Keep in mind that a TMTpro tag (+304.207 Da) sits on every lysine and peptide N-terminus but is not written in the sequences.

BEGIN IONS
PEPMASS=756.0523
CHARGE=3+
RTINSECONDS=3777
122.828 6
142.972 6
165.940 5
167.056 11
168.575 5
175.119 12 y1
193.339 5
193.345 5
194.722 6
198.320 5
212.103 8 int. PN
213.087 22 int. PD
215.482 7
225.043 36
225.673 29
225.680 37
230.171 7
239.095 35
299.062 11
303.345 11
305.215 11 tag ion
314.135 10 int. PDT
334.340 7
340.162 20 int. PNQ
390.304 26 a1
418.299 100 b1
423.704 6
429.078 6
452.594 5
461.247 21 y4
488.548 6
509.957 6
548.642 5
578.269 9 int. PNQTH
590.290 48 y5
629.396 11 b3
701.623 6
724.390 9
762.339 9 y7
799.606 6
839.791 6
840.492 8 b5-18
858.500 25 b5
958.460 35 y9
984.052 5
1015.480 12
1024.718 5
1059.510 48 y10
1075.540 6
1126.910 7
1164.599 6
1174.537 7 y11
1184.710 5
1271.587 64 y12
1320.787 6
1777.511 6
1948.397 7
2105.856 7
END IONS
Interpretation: LPNQTHPDTPVGDESQAR
ID confidence: 0.99
Modified residues: only the fixed ones | Molecular formula: C89[13C]7H153N27[15N]2O34 | Calculated monoisotopic mass: 2265.1310 Da | Precursor error: +1.8 ppm | Matched intensity: 57% | Bonds covered: 11 of 17 | Measured neutral mass: 2265.135 Da

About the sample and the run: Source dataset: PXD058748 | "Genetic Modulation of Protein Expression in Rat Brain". The sample material stems from Rattus norvegicus. Recorded for this sample: material: whole brain. Cleaved with trypsin. Measured on Orbitrap Fusion (HCD).